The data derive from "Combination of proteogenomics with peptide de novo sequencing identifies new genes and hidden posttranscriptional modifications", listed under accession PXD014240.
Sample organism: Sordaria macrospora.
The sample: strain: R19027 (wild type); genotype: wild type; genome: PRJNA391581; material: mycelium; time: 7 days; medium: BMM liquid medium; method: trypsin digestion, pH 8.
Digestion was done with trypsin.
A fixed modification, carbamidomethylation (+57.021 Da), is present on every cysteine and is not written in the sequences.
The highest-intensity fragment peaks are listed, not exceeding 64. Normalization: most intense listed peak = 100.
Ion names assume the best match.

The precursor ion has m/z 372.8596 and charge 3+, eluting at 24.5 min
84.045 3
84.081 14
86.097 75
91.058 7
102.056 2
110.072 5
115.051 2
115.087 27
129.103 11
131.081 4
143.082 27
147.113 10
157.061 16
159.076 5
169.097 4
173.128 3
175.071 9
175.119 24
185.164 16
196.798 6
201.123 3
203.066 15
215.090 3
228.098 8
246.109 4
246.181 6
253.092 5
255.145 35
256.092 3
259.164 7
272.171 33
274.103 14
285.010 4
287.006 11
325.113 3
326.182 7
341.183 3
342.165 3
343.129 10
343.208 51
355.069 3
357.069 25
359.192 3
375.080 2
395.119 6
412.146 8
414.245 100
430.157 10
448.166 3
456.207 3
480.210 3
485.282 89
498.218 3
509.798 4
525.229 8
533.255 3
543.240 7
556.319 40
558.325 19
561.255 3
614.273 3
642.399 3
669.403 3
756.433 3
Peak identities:
y1 +R 175.119
y2 +P 272.171
y3 +A 343.208
y4 +A 414.245
y5 +A 485.282
y6 +A 556.319
y7 +L 669.403
y8 +S 756.433
b2 +SD 203.066
b3 +A 274.103
b5 +SS 448.166
b6 +L 561.255
y2-NH3 255.145
y3-NH3 326.182
b3-H2O 256.092
b5-H2O 430.157
b6-H2O 543.240
b7-H2O 614.273
a2 175.071
a3 246.109
a6 533.255
internal AA-CO 115.087
internal AS-CO 131.081
internal AA 143.082
internal AS 159.076
internal AP 169.097
internal SL-CO 173.128
internal SL 201.123
internal ASSL 359.192
Imm-L/I 86.097
Sequence: SDASSLAAAAPR, 99%
Modifications: none; Formula: C45H77N15O18; Theoretical neutral mass: 1115.5571 Da; Precursor mass error: -0.1 ppm; Explained intensity: 71%; Protein match: Eukaryotic translation initiation factor 3 subunit H (SMACR_03033, A0A8S8ZNR9); Location: 68-79; Order not shown by the fragments: S1-D2